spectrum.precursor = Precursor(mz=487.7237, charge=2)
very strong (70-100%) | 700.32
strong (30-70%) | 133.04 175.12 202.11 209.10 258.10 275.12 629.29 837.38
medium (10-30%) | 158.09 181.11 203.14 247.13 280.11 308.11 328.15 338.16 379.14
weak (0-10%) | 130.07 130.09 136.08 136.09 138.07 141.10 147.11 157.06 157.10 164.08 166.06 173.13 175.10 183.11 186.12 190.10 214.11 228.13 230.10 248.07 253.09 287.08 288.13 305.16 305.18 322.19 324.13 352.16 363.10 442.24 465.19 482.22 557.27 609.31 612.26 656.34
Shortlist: {"HHAFC[Carbamidomethyl]FR": 0.99}
Mods: carbamidomethylation on C5 | Formula: C44H59N15O9S | Theoretical neutral mass: 973.4341 Da | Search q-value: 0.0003 | Taxon: Equus caballus | Precursor neutral mass: 973.433 Da
Peak annotations:
175.12	y(1)
322.19	y(2)
482.22	y(3)
629.29	y(4)
700.32	y(5)
837.38	y(6)
275.12	b(2)
158.09	y(1)-NH3
305.16	y(2)-NH3
465.19	y(3)-NH3
612.26	y(4)-NH3
328.15	b(3)-H2O
247.13	a(2)
181.11	internal HA-CO
209.10	internal HA
280.11	internal FC[Carbamidomethyl]-CO
308.11	internal FC[Carbamidomethyl]
379.14	internal AFC[Carbamidomethyl]
133.04	Imm-C(cam)

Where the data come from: The sample derives from Equus caballus. Recorded for this sample: material: synovial fluid; health: healthy; collection: post mortem, abattoir; extract: ProteoMiner low-abundance protein enrichment, on-bead tryptic digest. Cleaved with trypsin. Analysis was carried out on Q Exactive.